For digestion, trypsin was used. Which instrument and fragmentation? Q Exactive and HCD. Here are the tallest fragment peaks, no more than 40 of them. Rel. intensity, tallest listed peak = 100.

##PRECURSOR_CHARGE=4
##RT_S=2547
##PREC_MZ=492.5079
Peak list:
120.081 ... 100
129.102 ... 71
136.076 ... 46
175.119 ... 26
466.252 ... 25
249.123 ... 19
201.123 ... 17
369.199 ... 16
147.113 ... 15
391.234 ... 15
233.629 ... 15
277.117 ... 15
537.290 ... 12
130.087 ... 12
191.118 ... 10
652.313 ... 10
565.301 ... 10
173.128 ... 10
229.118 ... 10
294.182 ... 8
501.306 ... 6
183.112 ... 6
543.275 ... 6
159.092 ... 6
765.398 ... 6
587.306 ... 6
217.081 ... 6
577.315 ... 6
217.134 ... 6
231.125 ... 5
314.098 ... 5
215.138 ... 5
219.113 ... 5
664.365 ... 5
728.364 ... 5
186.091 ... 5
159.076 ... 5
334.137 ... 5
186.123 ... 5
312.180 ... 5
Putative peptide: FETPKYHVTVIDAPGHR
ID confidence: high
Competing matches: none found
Modified residues: none | Molecular formula: C90H135N25O25 | Theoretical neutral mass: 1966.0061 Da | Precursor error: -1.8 ppm | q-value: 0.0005 | Stretches of unproven order: F1-E2, T3-V10
Ion assignments:
imm F	120.081
imm Y	136.076
internal-VT-CO	173.128
y1	175.119
internal-VT-H2O	183.112
internal-VT	201.123
internal-ID	229.118
y4(2+)	233.629
a2	249.123
b2	277.117
y2	312.180
y3	369.199
y4	466.252
y5	537.290
b9-H2O(2+)	543.275
y6	652.313
y7	765.398